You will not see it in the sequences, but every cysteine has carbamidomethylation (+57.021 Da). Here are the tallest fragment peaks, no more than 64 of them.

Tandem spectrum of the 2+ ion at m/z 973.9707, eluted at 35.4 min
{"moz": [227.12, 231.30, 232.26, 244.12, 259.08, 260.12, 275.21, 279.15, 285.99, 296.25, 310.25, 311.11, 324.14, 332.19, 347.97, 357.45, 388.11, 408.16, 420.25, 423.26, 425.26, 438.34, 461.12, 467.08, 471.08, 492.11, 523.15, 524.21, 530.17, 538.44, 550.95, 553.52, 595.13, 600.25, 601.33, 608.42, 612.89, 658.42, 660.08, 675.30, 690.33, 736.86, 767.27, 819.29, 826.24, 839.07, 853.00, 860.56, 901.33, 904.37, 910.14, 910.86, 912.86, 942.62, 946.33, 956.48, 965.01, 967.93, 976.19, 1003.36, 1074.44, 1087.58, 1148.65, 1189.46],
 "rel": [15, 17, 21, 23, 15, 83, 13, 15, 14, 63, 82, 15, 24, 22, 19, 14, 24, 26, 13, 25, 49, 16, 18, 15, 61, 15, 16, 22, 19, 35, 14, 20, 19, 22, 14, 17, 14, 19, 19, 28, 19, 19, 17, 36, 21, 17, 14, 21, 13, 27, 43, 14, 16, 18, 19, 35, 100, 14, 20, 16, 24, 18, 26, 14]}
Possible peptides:
1) KVCYFTSN(deam)GITHIDYK [95%]
Molecular formula: C88H131N21O27S
Error: +1.3 ppm
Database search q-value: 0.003
Protein: Small ribosomal subunit protein bS18 (rpsR, P21475)
Location: 14-29
Precursor neutral mass: 1945.927 Da
Ions assigned: 310.25 y2, 388.11 b3, 408.16 y3-NH3, 425.26 y3, 538.44 y4, 658.42 y5-NH3, 675.30 y5, 860.56 y14²⁺, 910.14 y15²⁺, 965.01 p-H2O²⁺, 1148.65 y10

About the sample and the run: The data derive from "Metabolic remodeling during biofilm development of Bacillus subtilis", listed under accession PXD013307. Sample origin: Bacillus subtilis subsp. subtilis NCIB 3610 = ATCC 6051 = DSM 10. Cleavage enzyme: trypsin. Peptides were fragmented with HCD. Low-resolution MS/MS; allow 0.5 m/z on fragment masses.